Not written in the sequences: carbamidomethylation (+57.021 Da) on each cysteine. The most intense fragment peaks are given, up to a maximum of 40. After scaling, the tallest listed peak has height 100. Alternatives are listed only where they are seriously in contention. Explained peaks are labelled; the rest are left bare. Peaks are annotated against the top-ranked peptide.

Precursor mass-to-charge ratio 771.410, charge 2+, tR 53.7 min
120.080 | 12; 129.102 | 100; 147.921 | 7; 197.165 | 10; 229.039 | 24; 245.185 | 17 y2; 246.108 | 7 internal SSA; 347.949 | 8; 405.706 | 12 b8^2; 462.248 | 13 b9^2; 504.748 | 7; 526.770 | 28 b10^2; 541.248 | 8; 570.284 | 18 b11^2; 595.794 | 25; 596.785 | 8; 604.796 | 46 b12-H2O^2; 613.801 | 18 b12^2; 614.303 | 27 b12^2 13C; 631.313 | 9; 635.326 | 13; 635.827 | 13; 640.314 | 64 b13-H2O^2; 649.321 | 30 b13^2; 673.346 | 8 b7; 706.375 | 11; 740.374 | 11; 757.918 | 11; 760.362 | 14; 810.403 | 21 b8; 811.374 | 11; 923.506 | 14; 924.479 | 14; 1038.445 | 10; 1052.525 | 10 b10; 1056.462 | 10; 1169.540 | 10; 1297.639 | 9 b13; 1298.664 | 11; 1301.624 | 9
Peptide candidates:
1. KITSADGHIESSALL [99%]
Modified residues: none
Molecular formula: C66H112N18O24
Calculated mass: 1540.8097 Da
Intensity explained: 46%
Bonds covered: 7 of 14
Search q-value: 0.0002
Observed mass: 1540.805 Da

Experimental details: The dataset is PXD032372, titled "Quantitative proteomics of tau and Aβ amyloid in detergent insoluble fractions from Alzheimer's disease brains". Species: Homo sapiens. Recorded for this sample: material: frontal cortex; clinical group: Alzheimer's disease. Digestion protease: Lys-N. Instrument = Orbitrap Eclipse; fragmentation = HCD.